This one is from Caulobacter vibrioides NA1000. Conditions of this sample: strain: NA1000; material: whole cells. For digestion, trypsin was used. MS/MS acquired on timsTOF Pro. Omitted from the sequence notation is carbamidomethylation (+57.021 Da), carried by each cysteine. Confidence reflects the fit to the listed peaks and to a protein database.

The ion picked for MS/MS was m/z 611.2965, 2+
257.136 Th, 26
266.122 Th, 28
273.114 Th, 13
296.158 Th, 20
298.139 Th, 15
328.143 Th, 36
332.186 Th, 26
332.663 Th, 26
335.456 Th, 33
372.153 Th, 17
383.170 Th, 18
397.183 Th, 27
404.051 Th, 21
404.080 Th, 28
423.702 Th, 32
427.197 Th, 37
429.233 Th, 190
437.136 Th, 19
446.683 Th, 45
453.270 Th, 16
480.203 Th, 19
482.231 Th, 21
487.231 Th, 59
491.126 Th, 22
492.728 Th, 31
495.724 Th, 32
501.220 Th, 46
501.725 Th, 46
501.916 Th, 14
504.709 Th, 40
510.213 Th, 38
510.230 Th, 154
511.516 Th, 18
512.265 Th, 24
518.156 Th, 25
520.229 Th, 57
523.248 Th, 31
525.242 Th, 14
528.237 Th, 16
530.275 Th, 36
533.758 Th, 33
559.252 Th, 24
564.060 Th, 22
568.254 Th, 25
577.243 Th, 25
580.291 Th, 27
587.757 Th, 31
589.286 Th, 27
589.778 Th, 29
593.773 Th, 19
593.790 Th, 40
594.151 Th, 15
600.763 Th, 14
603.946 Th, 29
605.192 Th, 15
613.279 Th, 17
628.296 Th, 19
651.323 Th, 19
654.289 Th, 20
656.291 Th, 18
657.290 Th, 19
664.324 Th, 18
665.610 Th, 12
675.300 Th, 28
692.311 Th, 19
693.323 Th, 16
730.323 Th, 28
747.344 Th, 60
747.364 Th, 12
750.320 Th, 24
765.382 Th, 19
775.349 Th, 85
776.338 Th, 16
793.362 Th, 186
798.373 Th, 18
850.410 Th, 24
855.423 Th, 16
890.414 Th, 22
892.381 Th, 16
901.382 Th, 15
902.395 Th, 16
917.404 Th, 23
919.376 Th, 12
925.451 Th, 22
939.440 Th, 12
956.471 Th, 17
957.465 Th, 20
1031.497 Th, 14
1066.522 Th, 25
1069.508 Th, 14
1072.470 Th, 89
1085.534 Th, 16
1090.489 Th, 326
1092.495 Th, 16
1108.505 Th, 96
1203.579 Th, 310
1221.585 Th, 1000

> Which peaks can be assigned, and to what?
* 332.186 = y3
* 429.233 = y4
* 530.275 = y5
* 855.423 = y8
* 956.471 = y9
* 266.122 = b2
* 692.311 = b6
* 793.362 = b7
* 397.183 = b7^2
* 890.414 = b8
* 510.230 = b9^2
* 1090.489 = b10
* 512.265 = y5-H2O
* 1066.522 = y10-H2O
* 533.758 = y10-H2O^2
* 775.349 = b7-H2O
* 776.338 = b7-NH3
* 501.220 = b9-H2O^2
* 501.725 = b9-NH3^2
* 1072.470 = b10-H2O
* 1221.585 = precursor
* 298.139 = int(PEA)

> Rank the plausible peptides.
HQTTSHTPEAL
Match probability: 99%